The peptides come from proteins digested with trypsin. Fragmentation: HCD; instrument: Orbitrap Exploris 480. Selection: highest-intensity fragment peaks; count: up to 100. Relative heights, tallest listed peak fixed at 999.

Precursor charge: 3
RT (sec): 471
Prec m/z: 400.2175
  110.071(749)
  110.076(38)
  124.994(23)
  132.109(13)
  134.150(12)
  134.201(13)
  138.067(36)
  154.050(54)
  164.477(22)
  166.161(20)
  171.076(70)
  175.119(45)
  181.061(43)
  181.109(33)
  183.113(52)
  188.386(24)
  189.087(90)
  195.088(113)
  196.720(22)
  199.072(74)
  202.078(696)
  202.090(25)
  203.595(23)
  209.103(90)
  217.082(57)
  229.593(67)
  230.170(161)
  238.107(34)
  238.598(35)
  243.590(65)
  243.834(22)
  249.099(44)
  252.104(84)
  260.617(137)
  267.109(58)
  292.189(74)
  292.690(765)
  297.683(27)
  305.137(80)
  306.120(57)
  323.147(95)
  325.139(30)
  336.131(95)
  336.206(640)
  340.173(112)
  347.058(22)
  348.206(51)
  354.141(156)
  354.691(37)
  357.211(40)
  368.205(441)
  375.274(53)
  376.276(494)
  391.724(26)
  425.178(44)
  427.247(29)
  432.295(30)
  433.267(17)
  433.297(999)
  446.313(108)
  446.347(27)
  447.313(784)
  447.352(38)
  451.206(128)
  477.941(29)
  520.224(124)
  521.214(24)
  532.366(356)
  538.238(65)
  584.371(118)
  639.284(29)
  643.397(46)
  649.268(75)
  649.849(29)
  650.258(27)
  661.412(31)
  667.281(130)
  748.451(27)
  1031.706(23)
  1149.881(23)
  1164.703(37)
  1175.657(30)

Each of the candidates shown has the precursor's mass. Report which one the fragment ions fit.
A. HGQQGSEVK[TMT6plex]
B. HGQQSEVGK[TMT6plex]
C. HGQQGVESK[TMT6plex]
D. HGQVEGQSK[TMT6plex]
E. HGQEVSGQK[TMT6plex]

Chosen: B (HGQQSEVGK[TMT6plex]). b and y ions matched to peaks: 5 for A, 9 for B, 5 for C, 3 for D and 3 for E.

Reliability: secure, 99%
Annotated peaks: y1+ = 376.276, y2+ = 433.297, y3+ = 532.366, y4+ = 661.412, b2+ = 195.088, b3+ = 323.147, b4+ = 451.206, b5+ = 538.238, b6+ = 667.281, y4-H2O+ = 643.397, b3-H2O+ = 305.137, b3-NH3+ = 306.120, b5-H2O+ = 520.224, b5-NH3+ = 521.214, b5-H2O++ = 260.617, b6-H2O+ = 649.268, b6-NH3+ = 650.258, b6-H2O++ = 325.139, a6+ = 639.284, imm H = 110.071, tag ion = 230.170